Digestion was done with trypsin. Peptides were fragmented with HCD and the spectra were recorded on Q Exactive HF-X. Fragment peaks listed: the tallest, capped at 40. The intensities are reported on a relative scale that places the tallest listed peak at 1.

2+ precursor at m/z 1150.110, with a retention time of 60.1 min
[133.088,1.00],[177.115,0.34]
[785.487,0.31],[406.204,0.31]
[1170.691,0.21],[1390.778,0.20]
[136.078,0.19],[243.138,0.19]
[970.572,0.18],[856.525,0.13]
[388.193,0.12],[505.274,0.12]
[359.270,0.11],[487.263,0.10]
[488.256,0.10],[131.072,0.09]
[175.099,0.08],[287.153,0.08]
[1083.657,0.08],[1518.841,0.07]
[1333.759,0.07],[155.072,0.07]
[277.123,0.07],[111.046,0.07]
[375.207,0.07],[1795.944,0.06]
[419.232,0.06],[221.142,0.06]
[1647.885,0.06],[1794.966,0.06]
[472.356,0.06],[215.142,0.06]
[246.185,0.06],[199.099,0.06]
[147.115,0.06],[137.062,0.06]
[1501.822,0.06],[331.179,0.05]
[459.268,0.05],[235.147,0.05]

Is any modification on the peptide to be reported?
No reportable modification.

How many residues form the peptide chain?
20 residues long.

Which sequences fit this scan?
ELYVFEQGYSLNAPSEILVK - confident, 99%

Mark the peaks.
y1 (147.115), y2 (246.185), y3 (359.270), y4 (472.356), y7 (785.487), y8 (856.525), y9 (970.572), y10 (1083.657), y11 (1170.691), y12 (1333.759), y13 (1390.778), y14 (1518.841), y15 (1647.885), y16 (1794.966), b2 (243.138), b3 (406.204), b4 (505.274), y14-NH3 (1501.822), b3-H2O (388.193), b4-H2O (487.263), a2 (215.142), int. FE (277.123), Y immonium (136.078)

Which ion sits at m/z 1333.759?
What appears at m/z 1333.759 is y12, namely the last 12 residues (YSLNAPSEILVK), charge 1+.